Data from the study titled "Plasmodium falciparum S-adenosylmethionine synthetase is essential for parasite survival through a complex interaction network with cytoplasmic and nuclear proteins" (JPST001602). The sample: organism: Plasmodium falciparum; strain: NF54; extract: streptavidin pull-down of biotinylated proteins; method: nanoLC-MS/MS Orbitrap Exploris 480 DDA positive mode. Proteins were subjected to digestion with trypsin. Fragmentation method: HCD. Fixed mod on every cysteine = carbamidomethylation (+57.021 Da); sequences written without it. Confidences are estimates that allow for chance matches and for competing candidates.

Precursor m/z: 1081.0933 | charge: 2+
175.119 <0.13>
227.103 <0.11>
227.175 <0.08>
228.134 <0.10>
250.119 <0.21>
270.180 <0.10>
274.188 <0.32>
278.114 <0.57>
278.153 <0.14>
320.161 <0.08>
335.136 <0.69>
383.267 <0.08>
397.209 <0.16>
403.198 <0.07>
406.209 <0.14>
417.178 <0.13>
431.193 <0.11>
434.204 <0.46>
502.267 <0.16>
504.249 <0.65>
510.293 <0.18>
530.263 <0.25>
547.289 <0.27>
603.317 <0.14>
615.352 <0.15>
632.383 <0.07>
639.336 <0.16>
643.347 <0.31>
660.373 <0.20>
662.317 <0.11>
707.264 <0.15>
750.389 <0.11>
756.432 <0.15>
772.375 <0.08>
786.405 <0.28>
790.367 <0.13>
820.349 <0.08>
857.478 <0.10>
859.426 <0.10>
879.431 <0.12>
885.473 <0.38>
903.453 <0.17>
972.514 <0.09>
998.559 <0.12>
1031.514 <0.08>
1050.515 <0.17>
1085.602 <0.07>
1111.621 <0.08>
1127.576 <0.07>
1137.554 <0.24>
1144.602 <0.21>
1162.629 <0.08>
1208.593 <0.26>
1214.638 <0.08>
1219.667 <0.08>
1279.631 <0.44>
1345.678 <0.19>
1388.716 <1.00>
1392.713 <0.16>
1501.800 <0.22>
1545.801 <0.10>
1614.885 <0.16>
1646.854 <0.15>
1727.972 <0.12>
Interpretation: NYGVILLPEGLIEFVPEMK (99%)
Theoretical neutral mass: 2160.1541 Da | Cleavages seen: 12 of 18 | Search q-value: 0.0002 | Precursor neutral mass: 2160.172 Da | Residues the ladder does not order: N1-Y2, P8-E9, G10-I12, P16-E17, M18-K19
Ion assignments:
| m/z | ion |
|---|---|
| 227.10 | internal PE |
| 227.18 | internal IL |
| 250.12 | a2 |
| 270.18 | internal GVI |
| 278.11 | b2 |
| 278.15 | y2 |
| 320.16 | internal YGV |
| 335.14 | b3 |
| 383.27 | internal GVIL |
| 397.21 | internal LPEG |
| 406.21 | a4 |
| 417.18 | b4-17 |
| 434.20 | b4 |
| 504.25 | y4 |
| 510.29 | internal PEGLI |
| 530.26 | b5-17 |
| 547.29 | b5 |
| 603.32 | y5 |
| 632.38 | a6 |
| 639.34 | internal PEGLIE |
| 643.35 | b6-17 |
| 660.37 | b6 |
| 750.39 | y6 |
| 756.43 | b7-17 |
| 879.43 | y7 |
| 1144.60 | y10-18 |
| 1162.63 | y10 |
| 1388.72 | y12 |
| 1501.80 | y13 |
| 1614.89 | y14 |
| 1727.97 | y15 |